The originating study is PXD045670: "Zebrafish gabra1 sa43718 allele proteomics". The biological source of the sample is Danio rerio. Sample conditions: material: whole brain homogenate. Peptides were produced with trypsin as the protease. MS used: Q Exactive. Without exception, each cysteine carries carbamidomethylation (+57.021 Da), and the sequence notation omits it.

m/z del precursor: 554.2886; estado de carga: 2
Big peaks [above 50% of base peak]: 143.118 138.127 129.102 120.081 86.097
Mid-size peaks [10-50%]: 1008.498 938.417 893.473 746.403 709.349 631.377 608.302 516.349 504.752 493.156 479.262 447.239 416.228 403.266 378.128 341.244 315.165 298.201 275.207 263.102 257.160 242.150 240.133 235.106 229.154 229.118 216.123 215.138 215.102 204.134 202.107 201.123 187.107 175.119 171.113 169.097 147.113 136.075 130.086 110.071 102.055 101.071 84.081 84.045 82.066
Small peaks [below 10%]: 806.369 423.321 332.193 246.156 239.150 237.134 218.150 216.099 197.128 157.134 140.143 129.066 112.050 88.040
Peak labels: 147.113 y1 +K; 275.207 y2 +K; 403.266 y3 +Q; 516.349 y4 +I; 631.377 y5 +D; 746.403 y6 +D; 893.473 y7 +F; 447.239 y7++; 1008.498 y8 +D; 504.752 y8++; 215.102 b2 +VD; 129.102 y1-H2O; 130.086 y1-NH3; 187.107 a2; 378.128 internal DFD; 493.156 internal DFDD; 84.045 Imm-Q-NH3; 84.081 Imm-K-NH3; 86.097 Imm-L/I; 88.040 Imm-D; 101.071 Imm-Q; 120.081 Imm-F
Assignment: VDFDDIQKK (confidence 99%)
Mods: none
Elemental formula: C49H78N12O17
Calculated mass: 1106.5608 Da
Share of listed intensity explained: 49%
Backbone bonds with an ion: 8 of 8
Observed mass: 1106.563 Da